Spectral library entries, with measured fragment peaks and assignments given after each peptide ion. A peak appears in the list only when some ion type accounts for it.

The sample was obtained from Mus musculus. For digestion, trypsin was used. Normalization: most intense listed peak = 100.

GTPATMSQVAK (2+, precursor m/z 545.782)
101.07 28 Q immonium
129.10 100 y1-H2O
130.09 39 y1-NH3
131.08 26 a2
147.11 60 y1
159.08 24 b2
201.12 19 y2-NH3
218.15 22 y2
238.12 9 b3-H2O
270.15 17 int TPA
317.22 8 y3
409.21 8 y8-H2O²⁺
457.74 44 y9-H2O²⁺
466.75 63 y9²⁺
532.31 23 y5
663.35 24 y6
764.40 89 y7
817.42 9 y8-H2O
835.43 53 y8
932.49 24 y9
Confidence: 0.99

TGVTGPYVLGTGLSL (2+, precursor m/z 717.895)
132.10 38 y1
136.08 31 Y immonium
159.08 29 b2
198.09 8 int GTG-H2O
201.12 41 y2-H2O
216.10 9 int GTG
219.13 100 y2
240.13 10 b3-H2O
254.15 12 int LGT-H2O
258.14 24 b3
272.16 8 int LGT
318.14 9 int GPY
329.18 27 int LGTG
341.18 11 b4-H2O
359.19 14 b4
360.19 9 int PYV
398.20 14 b5-H2O
416.21 13 b5
529.30 15 y6-H2O
547.30 10 y6
631.34 8 int PYVLGT
658.32 11 b7-H2O
660.39 13 y7
676.33 13 b7
709.38 8 parent-NH3²⁺
747.40 12 a8
757.38 11 b8-H2O
775.40 25 b8
870.47 8 b9-H2O
888.49 15 b9
927.50 8 b10-H2O
1085.56 18 b12-H2O
1103.57 11 b12
Confidence: 0.99

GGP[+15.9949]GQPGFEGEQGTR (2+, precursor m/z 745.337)
101.07 3 Q immonium
102.06 1 E immonium
131.08 2 int GT-CO
143.08 2 int GP[+15.9949]-CO
155.08 1 int PG
159.08 4 int GT
171.08 5 int GP[+15.9949]
175.12 5 y1
228.10 3 b3
285.12 7 b4
299.13 24 int P[+15.9949]GQ
333.18 2 y3
356.15 2 int GP[+15.9949]GQ
385.18 2 a5
395.17 3 b5-H2O
396.15 24 b5-NH3
413.18 8 b5
461.25 4 y4
539.25 9 y10²⁺
594.28 4 y11-H2O²⁺
647.31 9 y6
679.80 5 y13-NH3²⁺
688.32 3 y13²⁺
708.31 1 y14-NH3²⁺
736.33 4 parent-H2O²⁺
776.35 5 y7
923.42 4 y8
980.44 7 y9
1059.48 2 y10-H2O
1060.47 3 y10-NH3
1077.50 100 y10
1205.55 2 y11
1262.58 3 y12
Confidence: 0.90